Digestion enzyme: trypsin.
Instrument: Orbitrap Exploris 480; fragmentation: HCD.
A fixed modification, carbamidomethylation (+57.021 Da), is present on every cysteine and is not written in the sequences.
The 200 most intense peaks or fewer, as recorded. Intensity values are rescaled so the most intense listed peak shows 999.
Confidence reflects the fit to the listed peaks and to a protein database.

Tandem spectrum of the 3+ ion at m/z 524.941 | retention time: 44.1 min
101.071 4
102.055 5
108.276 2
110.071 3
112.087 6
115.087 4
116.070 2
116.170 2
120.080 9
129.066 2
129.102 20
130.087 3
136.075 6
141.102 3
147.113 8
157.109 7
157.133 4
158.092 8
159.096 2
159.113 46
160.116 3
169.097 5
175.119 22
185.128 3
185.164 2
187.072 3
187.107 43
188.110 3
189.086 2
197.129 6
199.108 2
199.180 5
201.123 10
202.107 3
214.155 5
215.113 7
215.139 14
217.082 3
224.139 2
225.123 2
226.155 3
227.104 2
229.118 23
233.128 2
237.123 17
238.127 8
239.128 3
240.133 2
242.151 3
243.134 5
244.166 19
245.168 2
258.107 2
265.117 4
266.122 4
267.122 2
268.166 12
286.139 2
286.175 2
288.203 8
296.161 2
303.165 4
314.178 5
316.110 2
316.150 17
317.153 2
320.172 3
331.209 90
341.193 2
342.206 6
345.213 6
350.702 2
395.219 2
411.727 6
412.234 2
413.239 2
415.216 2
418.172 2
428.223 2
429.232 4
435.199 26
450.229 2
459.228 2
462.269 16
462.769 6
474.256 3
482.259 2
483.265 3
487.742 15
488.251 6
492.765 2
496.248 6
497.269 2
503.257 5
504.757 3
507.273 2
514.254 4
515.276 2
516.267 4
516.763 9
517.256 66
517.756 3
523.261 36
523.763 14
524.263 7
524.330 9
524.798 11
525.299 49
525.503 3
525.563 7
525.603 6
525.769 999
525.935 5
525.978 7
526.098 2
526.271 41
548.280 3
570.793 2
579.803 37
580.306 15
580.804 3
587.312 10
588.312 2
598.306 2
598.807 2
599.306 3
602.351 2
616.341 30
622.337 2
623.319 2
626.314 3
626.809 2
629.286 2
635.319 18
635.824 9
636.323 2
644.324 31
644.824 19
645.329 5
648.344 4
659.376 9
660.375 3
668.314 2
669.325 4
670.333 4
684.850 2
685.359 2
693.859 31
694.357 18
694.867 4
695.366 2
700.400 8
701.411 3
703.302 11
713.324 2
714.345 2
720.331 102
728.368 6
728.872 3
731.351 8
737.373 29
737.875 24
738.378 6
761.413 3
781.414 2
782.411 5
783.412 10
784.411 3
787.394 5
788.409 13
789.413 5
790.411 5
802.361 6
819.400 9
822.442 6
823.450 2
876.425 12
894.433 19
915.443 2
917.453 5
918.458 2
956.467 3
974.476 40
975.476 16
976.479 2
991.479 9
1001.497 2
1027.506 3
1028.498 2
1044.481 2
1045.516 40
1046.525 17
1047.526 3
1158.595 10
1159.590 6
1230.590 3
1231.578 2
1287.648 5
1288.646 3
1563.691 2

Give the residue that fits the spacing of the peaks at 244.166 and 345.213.
Difference 101.047, in line with threonine (T) (residue mass 101.048).

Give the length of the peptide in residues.
The peptide is 15 residues long.

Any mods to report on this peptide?
No.

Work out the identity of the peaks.
m/z 147.113: y1
m/z 244.166: y2
m/z 345.213: y3
m/z 474.256: y4
m/z 602.351: y5
m/z 659.376: y6
m/z 788.409: y7
m/z 917.453: y8
m/z 459.228: y8++
m/z 974.476: y9
m/z 487.742: y9++
m/z 1045.516: y10
m/z 523.261: y10++
m/z 1158.595: y11
m/z 579.803: y11++
m/z 1287.648: y12
m/z 644.324: y12++
m/z 693.859: y13++
m/z 737.373: y14++
m/z 187.107: b2
m/z 286.175: b3
m/z 415.216: b4
m/z 129.102: y1-H2O
m/z 130.087: y1-NH3
m/z 226.155: y2-H2O
m/z 229.118: y4-NH3++
m/z 450.229: y8-H2O++
m/z 956.467: y9-H2O
m/z 1027.506: y10-H2O
m/z 514.254: y10-H2O++
m/z 570.793: y11-H2O++
m/z 635.319: y12-H2O++
m/z 684.850: y13-H2O++
m/z 728.368: y14-H2O++
m/z 169.097: b2-H2O
m/z 268.166: b3-H2O
m/z 159.113: a2
m/z 242.151: int IAG
m/z 258.107: int AGE
m/z 316.150: int SVE
m/z 413.239: int VEIA
m/z 429.232: int SVEI
m/z 102.055: Imm-E
m/z 160.116: a2 isotope
m/z 188.110: b2 isotope
m/z 245.168: y2 isotope
m/z 317.153: int SVE isotope
m/z 523.763: y10++ isotope
m/z 524.263: y10++ 2nd isotope
m/z 580.306: y11++ isotope
m/z 580.804: y11++ 2nd isotope
m/z 635.824: y12-H2O++ isotope
m/z 636.323: y12-H2O++ 2nd isotope
m/z 644.824: y12++ isotope
m/z 645.329: y12++ 2nd isotope
m/z 660.375: y6 isotope
m/z 694.357: y13++ isotope
m/z 728.872: y14-H2O++ isotope
m/z 737.875: y14++ isotope
m/z 738.378: y14++ 2nd isotope
m/z 789.413: y7 isotope
m/z 918.458: y8 isotope
m/z 975.476: y9 isotope
m/z 976.479: y9 2nd isotope
m/z 1046.525: y10 isotope
m/z 1047.526: y10 2nd isotope
m/z 1159.590: y11 isotope
m/z 1288.646: y12 isotope

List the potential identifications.
VSVEIAGEEGKETPK
Reliability: 99%
Likely also present: RYDLGDVGR [z=2] - y1 175.119, b2 320.172, y3 331.209, b3 435.199, y5 503.257, b4 548.280, y6 616.341, b6 720.331, b7 819.400, b8 876.425, y8 894.433